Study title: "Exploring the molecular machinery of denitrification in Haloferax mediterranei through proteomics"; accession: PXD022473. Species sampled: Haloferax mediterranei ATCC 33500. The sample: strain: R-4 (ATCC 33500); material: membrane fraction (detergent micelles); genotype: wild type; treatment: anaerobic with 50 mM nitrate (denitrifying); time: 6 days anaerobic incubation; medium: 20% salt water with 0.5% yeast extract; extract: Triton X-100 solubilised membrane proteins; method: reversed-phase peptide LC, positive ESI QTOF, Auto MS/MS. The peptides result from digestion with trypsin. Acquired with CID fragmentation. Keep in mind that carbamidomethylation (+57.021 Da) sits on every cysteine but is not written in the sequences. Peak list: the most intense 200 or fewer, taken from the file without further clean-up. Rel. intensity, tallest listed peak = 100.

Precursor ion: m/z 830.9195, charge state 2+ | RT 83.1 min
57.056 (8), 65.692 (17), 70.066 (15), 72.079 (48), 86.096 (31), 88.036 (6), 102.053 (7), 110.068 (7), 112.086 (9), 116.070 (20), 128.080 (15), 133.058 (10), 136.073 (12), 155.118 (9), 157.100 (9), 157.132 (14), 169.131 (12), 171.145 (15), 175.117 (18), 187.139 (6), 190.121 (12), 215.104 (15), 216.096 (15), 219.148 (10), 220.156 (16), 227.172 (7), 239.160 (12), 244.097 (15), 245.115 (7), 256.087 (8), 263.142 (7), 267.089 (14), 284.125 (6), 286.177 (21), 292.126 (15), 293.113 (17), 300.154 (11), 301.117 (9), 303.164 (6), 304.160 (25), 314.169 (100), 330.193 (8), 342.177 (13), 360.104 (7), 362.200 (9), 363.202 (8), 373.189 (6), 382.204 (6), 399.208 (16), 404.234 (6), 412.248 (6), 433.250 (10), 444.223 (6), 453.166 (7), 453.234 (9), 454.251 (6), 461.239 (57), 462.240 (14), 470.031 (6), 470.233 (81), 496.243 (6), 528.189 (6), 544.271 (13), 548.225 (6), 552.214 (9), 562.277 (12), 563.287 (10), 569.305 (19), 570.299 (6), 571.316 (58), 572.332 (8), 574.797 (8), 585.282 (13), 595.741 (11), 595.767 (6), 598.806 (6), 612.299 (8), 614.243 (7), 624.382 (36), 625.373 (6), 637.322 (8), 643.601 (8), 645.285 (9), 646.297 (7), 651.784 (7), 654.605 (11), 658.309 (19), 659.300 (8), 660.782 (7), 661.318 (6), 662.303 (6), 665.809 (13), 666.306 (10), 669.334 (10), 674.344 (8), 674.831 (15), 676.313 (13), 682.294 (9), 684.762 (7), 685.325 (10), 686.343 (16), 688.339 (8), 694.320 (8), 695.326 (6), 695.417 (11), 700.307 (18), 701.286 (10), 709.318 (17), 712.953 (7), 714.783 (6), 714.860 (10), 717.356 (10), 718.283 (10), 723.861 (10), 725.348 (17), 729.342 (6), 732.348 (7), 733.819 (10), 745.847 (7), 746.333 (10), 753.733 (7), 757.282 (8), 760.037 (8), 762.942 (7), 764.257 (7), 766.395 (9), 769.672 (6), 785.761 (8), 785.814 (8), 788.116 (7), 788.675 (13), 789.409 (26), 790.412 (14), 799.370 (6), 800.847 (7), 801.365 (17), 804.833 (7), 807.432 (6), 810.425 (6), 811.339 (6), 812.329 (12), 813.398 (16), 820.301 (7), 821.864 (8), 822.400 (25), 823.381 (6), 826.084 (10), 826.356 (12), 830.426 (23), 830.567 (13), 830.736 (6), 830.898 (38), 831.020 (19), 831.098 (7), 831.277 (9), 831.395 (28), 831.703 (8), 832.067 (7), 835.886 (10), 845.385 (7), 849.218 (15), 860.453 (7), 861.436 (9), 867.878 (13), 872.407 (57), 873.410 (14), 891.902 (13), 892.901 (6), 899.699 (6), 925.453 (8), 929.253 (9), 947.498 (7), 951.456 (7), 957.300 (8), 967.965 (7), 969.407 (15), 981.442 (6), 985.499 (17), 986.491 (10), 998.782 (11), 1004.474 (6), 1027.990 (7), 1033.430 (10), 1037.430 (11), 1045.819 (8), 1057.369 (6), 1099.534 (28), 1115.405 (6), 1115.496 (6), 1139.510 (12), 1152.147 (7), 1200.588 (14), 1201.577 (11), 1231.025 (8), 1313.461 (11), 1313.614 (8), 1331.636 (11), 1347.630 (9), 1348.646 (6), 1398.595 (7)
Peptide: (+27.99)-SVVFTNLADDPAVER
Reliability: 0.75
Lower-ranked matches: S(+27.99)VVFTNLADDPAVER [0.15]
Positional isomers that this scan does not fully resolve.
From protein: A-type ATP synthase subunit B (atpB, I3R1D2); Residues: 210-224; Observed mass: 1659.824 Da
Annotation under the best match: [(314.169, "b3"), (571.316, "y5"), (872.407, "y8"), (461.239, "b4"), (72.079, "imm V"), (86.096, "imm L/I"), (1099.534, "y10"), (789.409, "b7"), (304.160, "y2"), (822.400, "parent-NH3++"), (286.177, "a3"), (658.309, "b6-H2O"), (175.117, "y1"), (985.499, "y9"), (801.365, "y7"), (686.343, "y6"), (216.096, "int. TN"), (70.066, "imm P"), (215.104, "b2"), (1200.588, "y11"), (462.240, "b4 isotope"), (873.410, "y8 isotope"), (790.412, "b7 isotope"), (665.809, "y12-NH3++"), (544.271, "b5-H2O"), (562.277, "b5"), (300.154, "int. LAD"), (666.306, "y12-NH3++ isotope"), (714.860, "y13-H2O++"), (723.861, "y13++"), (112.086, "imm R-NH3"), (1347.630, "y12"), (659.300, "b6-NH3"), (860.453, "b8")]